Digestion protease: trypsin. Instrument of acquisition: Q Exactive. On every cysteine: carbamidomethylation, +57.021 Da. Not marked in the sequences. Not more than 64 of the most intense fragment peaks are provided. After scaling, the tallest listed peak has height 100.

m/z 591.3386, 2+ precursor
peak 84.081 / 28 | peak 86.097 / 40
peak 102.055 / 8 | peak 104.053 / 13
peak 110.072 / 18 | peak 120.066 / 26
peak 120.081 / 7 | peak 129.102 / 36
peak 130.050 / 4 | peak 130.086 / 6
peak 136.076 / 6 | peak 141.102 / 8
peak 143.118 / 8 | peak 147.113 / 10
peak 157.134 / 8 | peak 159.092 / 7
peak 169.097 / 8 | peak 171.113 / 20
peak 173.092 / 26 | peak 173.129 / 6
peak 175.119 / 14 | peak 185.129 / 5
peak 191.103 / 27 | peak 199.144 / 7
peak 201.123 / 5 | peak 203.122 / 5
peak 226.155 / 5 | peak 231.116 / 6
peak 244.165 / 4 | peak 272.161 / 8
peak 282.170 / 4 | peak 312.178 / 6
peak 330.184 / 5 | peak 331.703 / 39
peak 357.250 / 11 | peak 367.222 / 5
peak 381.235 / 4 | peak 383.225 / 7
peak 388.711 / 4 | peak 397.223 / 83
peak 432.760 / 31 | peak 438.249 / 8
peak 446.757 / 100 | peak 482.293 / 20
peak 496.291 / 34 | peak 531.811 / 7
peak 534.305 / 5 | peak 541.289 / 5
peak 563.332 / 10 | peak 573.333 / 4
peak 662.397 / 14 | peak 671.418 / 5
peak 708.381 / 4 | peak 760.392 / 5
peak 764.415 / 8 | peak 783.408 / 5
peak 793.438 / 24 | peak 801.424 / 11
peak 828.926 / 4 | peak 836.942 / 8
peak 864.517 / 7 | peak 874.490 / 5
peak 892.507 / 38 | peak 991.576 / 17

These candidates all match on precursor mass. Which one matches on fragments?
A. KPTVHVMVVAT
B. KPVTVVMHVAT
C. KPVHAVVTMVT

A. How many b and y ions match? 14 for A, 8 for B and 3 for C.

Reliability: 99%
Matched peaks:
120.066 y1 +T
191.103 y2 +A
226.155 b2 +KP
563.332 b5 +TVH
282.170 b5++
662.397 b6 +V
331.703 b6++
793.438 b7 +M
397.223 b7++
892.507 b8 +V
446.757 b8++
991.576 b9 +V
496.291 b9++
531.811 b10++ +A
102.055 y1-H2O
173.092 y2-H2O
272.161 y3-H2O
388.711 b7-NH3++
874.490 b8-H2O
864.517 a8
143.118 VA-CO internal
171.113 VA internal
173.129 TV-CO internal
199.144 VV internal
201.123 TV internal
203.122 VM-CO internal
231.116 VM internal
330.184 VMV internal
534.305 PTVHV internal
84.081 immonium K-NH3
104.053 immonium M
110.072 immonium H